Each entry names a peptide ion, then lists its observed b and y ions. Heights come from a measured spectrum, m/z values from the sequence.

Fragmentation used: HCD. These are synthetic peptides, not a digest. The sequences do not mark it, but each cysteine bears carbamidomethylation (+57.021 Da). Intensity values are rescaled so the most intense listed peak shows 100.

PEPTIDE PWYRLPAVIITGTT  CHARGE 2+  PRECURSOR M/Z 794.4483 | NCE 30
120.066 6% y1
221.113 20% y2
278.135 4% y3
284.139 10% b2
379.182 14% y4
442.742 15% b7^2
447.203 1% b3
492.266 94% y5
548.819 100% b9^2
603.304 10% b4
605.350 18% y6
655.885 15% b11^2
684.395 3% b12^2
716.388 11% b5
734.919 3% b13^2
884.478 16% b7
983.546 89% b8
1096.630 98% b9
1209.714 51% b10
1304.757 5% y12
1310.762 13% b11
1367.783 11% b12
1490.837 1% y13

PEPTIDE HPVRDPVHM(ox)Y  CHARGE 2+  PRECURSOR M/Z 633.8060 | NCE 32
182.081 6% y1
235.119 40% b2
329.117 38% y2
334.187 11% b3
401.222 27% b7^2
466.175 38% y3
469.751 77% b8^2
490.288 8% b4
543.269 36% b9^2
565.277 67% y9^2
605.315 75% b5
662.297 26% y5
801.437 100% b7
933.425 7% y7
938.495 42% b8
1032.493 18% y8
1129.546 82% y9

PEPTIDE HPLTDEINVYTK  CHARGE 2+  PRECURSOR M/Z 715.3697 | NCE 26
147.113 9% y1
235.119 61% b2
248.160 17% y2
411.224 13% y3
646.840 100% y11^2
866.462 4% y7
920.447 9% b8
1019.516 13% b9
1082.536 17% y9
1182.579 9% b10
1195.620 43% y10
1292.673 22% y11

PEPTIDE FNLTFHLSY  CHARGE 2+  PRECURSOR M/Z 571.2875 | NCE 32
182.081 36% y1
262.119 100% b2
269.113 20% y2
375.203 5% b3
382.197 3% y3
476.250 2% b4
519.256 28% y4
666.325 21% y5
760.378 5% b6
767.372 32% y6
873.462 4% b7
880.456 28% y7
960.494 4% b8
994.499 17% y8

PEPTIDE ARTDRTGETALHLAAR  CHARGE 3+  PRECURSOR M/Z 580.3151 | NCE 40
175.119 83% y1
228.146 9% b2
246.156 11% y2
284.172 43% y5^2
300.664 13% b5^2
317.193 38% y3
329.193 2% b3
340.714 5% y6^2
351.188 2% b6^2
376.232 2% y7^2
379.699 3% b7^2
426.756 4% y8^2
430.277 81% y4
444.220 44% b4
494.744 12% b9^2
530.263 46% b10^2
567.336 73% y5
586.805 100% b11^2
648.363 13% y12^2
655.334 57% b12^2
680.420 25% y6
701.369 3% b6
705.876 3% y13^2
711.876 14% b13^2
747.395 11% b14^2
751.457 19% y7
756.400 15% y14^2
782.913 4% b15^2
852.505 13% y8
988.481 2% b9
1038.569 7% y10
1059.518 2% b10
1139.617 5% y11
1172.602 4% b11

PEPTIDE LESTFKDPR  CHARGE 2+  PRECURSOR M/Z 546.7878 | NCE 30
175.119 11% y1
243.134 13% b2
272.172 100% y2
330.166 1% b3
331.685 1% y5^2
382.208 3% y6^2
387.199 5% y3
425.725 15% y7^2
490.246 8% y8^2
515.294 7% y4
662.362 9% y5
763.410 7% y6
821.404 33% b7
850.442 23% y7
979.484 4% y8

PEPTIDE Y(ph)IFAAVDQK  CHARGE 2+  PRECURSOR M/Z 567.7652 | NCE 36
147.113 19% y1
275.171 66% y2
357.121 62% b2
390.198 66% y3
489.267 39% y4
504.189 17% b3
560.304 72% y5
575.227 5% b4
631.341 75% y6
646.264 1% b5
778.409 100% y7
891.493 3% y8